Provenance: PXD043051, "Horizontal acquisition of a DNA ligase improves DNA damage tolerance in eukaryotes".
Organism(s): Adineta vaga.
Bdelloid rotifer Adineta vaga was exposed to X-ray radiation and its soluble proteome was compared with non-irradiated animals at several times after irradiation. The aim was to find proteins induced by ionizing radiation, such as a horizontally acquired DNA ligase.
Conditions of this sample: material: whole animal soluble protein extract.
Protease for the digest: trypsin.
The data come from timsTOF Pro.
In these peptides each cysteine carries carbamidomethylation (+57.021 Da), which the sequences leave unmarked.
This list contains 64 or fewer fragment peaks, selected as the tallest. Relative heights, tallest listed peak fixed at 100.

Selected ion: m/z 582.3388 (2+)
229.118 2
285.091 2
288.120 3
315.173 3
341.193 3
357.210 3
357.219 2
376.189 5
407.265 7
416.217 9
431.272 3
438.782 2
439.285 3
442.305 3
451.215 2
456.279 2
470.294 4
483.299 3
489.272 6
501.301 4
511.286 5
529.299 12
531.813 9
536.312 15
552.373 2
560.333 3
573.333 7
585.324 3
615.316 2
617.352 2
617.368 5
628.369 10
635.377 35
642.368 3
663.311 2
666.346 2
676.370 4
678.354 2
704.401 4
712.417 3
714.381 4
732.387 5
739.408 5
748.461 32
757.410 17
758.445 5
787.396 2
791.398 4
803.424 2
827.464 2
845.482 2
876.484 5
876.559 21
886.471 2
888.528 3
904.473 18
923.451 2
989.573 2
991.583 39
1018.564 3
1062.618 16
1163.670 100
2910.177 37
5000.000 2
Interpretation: TADKIVEFLK
Confidence: 0.99
Other contenders: none in contention
Chemical formula: C54H90N12O16; Precursor mass error: +2.8 ppm; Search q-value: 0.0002; Neutral mass: 1162.663 Da
Peak labels:
229.118: internal-VE
288.120: b3
376.189: internal-VEF
407.265: y3
416.217: b4
438.782: y7++
456.279: internal-DKIV
489.272: internal-IVEF
501.301: a5
511.286: b5-H2O
529.299: b5
531.813: y9++
536.312: y4
573.333: prec-H2O++
617.368: y5-H2O
628.369: b6
635.377: y5
748.461: y6
757.410: b7
876.484: a8
876.559: y7
886.471: b8-H2O
904.473: b8
991.583: y8
1062.618: y9
1163.670: prec